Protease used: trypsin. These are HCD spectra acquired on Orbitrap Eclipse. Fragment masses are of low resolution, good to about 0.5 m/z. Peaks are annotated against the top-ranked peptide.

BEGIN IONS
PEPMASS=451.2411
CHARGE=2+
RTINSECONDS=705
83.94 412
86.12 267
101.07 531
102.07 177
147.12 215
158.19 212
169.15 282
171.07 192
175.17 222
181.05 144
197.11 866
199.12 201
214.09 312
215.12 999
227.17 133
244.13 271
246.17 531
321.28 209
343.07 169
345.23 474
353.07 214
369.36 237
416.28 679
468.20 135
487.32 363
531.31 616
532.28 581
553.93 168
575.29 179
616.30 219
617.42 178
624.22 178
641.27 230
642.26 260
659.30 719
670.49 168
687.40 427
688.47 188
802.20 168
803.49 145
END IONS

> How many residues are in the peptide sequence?
Number of residues: 8.

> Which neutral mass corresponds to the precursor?
Subtract 1.00728 from the m/z and multiply the result by 2: 900.468 Da.

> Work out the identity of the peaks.
ion	m/z
y1	175.17
y2	246.17
y3	345.23
y4	416.28
y5	531.31
y6	659.30
y1-NH3	158.19
b4-H2O	468.20
a2	215.12
a3	343.07
imm(L/I)	86.12

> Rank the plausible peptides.
EIQDAVAR (prob. 0.90)

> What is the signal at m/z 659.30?
The ion at m/z 659.30 is y6, corresponding to the last 6 residues (QDAVAR), charge 1+.

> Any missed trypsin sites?
Zero missed sites.

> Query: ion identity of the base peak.
m/z 215.12 is due to a2, that is, the first 2 residues (EI), charge 1+, minus CO.

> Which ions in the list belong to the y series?
y1, y2, y3, y4, y5 and y6.